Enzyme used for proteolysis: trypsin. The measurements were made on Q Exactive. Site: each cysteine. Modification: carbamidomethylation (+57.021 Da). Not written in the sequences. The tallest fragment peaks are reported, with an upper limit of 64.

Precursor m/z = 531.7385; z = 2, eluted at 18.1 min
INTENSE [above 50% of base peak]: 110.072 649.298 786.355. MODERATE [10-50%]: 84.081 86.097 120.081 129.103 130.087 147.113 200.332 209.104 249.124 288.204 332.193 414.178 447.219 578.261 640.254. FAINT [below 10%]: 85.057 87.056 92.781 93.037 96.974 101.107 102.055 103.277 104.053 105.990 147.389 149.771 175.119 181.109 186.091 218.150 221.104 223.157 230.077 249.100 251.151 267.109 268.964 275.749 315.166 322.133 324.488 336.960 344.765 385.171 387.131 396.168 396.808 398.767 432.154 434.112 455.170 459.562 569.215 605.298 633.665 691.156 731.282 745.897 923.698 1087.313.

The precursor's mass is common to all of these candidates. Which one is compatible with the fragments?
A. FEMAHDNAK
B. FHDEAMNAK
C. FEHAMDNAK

Choice C, FEHAMDNAK. How many b and y ions does each candidate match? 6 for A, 4 for B and 9 for C.

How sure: very strong, 99%
Explained peaks: 786.355 is y7, 110.072 is Imm-H, 649.298 is y6, 84.081 is Imm-K-NH3, 120.081 is Imm-F, 578.261 is y5, 129.103 is y1-H2O, 147.113 is y1, 414.178 is b3, 209.104 is internal-HA, 249.124 is a2, 332.193 is y3, 447.219 is y4, 130.087 is y1-NH3, 104.053 is Imm-M, 267.109 is internal-EH, 455.170 is internal-HAMD, 218.150 is y2, 315.166 is y3-NH3, 181.109 is internal-HA-CO, 731.282 is b6, 432.154 is internal-AMDN, 102.055 is Imm-E, 396.168 is b3-H2O, 87.056 is Imm-N, 385.171 is y7-NH3++, 101.107 is Imm-K, 249.100 is internal-EH-H2O, 230.077 is internal-DN